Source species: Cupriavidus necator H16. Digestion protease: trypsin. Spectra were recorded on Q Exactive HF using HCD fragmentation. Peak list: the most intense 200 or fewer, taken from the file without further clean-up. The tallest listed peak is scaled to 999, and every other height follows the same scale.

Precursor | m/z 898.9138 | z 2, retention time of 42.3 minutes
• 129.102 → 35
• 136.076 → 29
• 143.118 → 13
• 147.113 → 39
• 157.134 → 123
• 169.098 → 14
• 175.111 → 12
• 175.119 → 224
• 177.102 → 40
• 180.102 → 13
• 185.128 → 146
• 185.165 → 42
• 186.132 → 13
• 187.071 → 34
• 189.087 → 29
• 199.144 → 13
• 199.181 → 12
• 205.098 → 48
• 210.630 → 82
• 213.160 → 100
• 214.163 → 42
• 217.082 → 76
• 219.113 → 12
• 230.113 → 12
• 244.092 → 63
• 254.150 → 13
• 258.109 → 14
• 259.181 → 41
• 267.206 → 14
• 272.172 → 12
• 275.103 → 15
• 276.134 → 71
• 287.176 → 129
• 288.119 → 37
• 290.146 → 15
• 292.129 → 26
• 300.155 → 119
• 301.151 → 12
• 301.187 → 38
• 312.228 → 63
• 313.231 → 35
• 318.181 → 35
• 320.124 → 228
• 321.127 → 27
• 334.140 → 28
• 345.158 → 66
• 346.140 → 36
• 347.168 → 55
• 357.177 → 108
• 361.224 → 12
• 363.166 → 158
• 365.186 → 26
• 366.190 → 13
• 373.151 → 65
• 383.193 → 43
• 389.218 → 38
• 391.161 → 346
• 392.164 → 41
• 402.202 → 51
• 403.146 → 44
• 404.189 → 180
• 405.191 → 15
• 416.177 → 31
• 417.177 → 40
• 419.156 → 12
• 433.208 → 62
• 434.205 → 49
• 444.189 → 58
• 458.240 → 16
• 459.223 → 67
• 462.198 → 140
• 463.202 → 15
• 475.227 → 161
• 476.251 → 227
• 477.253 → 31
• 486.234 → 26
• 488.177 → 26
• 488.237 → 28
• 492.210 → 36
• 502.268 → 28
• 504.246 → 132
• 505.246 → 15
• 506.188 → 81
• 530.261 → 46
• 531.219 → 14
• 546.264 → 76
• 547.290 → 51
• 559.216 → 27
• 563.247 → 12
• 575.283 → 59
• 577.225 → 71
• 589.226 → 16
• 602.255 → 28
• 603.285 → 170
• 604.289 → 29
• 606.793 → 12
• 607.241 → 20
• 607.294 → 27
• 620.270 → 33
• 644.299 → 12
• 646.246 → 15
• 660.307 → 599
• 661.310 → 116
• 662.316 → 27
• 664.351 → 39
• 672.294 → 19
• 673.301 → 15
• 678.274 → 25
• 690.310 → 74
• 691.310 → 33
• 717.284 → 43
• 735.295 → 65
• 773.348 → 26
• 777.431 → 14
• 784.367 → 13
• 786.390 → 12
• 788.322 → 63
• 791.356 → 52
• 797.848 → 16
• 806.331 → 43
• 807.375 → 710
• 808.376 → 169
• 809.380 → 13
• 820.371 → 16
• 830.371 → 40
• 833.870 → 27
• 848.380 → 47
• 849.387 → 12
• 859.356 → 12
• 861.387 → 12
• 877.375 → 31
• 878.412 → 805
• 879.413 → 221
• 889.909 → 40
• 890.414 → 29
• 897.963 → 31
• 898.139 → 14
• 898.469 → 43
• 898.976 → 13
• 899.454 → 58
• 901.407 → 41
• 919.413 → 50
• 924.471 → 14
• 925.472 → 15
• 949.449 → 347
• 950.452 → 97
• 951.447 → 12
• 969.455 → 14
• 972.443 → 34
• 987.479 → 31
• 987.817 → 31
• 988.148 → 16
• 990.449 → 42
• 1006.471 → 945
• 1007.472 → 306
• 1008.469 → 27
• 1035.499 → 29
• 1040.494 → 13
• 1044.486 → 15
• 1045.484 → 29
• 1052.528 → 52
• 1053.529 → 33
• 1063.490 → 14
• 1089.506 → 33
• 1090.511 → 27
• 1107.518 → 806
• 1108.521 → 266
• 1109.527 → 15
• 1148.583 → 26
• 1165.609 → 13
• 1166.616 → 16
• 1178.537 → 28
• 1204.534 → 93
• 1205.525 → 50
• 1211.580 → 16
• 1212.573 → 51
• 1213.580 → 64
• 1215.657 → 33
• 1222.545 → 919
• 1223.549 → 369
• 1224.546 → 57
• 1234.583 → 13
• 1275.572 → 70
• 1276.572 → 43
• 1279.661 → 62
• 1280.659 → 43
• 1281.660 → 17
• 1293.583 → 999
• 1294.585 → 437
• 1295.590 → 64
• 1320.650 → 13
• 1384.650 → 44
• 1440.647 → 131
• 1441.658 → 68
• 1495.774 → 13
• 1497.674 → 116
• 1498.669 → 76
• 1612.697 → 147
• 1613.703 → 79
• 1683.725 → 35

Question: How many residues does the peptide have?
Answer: The peptide is 20 residues long.

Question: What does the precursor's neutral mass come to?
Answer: 1795.813 Da. Working: subtract the proton mass 1.00728 from the m/z, then multiply by 2.

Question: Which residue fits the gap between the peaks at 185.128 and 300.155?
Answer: gap=115.027; residue=aspartate (D); residue mass=115.027

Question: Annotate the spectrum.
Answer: a2+ (157.13), y1+ (175.12), int(GF-CO) (177.10), b2+ (185.13), b2+ isotope (186.13), int(AD) (187.07), int(DT-CO) (189.09), int(GF) (205.10), int(DT) (217.08), int(FA) (219.11), int(TGA) (230.11), int(ADG) (244.09), int(GFA) (276.13), int(ADT) (288.12), y2+ (290.15), b3+ (300.16), int(TGAA) (301.15), int(DGF) (320.12), int(DGF) isotope (321.13), int(FAD) (334.14), y3+ (347.17), b4+ (357.18), int(ADGF) (391.16), int(ADGF) isotope (392.16), y4+ (404.19), y4+ isotope (405.19), y5+ (475.23), a5+ (476.25), a5+ isotope (477.25), b5-H2O+ (486.23), b5+ (504.25), b5+ isotope (505.25), y6+ (546.26), a6+ (547.29), b6+ (575.28), y7+ (603.29), y7+ isotope (604.29), y8+ (660.31), y8+ isotope (661.31), a7+ (662.32), b7-H2O+ (672.29), b7-H2O+ isotope (673.30), b7+ (690.31), b7+ isotope (691.31), b8-H2O+ (773.35), b8+ (791.36), y18-H2O++ (797.85), y9+ (807.38), y9+ isotope (808.38), y9+ 2nd isotope (809.38), b9-H2O+ (830.37), b9+ (848.38), b9+ isotope (849.39), y10-NH3+ (861.39), y10+ (878.41), y10+ isotope (879.41), prec-H2O++ (889.91), prec-H2O++ isotope (890.41), b10-H2O+ (901.41), b10+ (919.41), y11+ (949.45), y11+ isotope (950.45), b11-H2O+ (972.44), b11+ (990.45), y12+ (1006.47), y12+ isotope (1007.47), y12+ 2nd isotope (1008.47), y13-H2O+ (1089.51), y13-H2O+ isotope (1090.51), y13+ (1107.52), y13+ isotope (1108.52), y13+ 2nd isotope (1109.53), y14-H2O+ (1204.53), y14+ (1222.55), y14+ isotope (1223.55), y14+ 2nd isotope (1224.55), y15-H2O+ (1275.57), y15-H2O+ isotope (1276.57), y15+ (1293.58), y15+ isotope (1294.59), y15+ 2nd isotope (1295.59), y16+ (1440.65), y16+ isotope (1441.66), y17+ (1497.67), y17+ isotope (1498.67), y18+ (1612.70), y18+ isotope (1613.70), y19+ (1683.73)

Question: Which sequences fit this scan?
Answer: IADGFADTGAAFGGAAGGDR
Estimated probability: 0.99

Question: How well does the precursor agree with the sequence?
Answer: The error is +0.3 ppm, given a calculated m/z of 898.9135.